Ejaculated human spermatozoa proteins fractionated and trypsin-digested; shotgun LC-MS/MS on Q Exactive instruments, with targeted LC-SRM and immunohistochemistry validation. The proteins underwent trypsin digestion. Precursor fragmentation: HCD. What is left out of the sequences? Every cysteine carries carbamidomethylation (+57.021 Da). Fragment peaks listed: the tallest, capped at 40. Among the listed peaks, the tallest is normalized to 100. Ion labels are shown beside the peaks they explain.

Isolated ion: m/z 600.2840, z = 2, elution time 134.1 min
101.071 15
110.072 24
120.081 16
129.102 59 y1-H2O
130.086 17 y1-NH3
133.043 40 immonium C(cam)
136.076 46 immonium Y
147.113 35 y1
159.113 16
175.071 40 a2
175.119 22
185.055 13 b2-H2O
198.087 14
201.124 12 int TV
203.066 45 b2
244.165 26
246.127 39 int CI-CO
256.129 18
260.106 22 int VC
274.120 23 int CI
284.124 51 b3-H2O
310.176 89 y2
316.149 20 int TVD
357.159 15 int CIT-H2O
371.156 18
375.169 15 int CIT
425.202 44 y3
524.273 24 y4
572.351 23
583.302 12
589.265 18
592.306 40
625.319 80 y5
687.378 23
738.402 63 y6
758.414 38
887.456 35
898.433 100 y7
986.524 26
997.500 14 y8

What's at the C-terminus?
It is lysine (K).

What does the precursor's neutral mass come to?
Computed: 1198.553 Da. Method: (m/z − 1.00728) × 2.

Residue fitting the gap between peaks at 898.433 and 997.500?
The gap equals 99.067 and corresponds to valine (V), which has a residue mass of 99.068.

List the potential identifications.
DSVCITVDYK, 99%

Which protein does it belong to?
Disintegrin and metalloproteinase domain-containing protein 32 (ADAM32, Q8TC27), residues 576 to 585.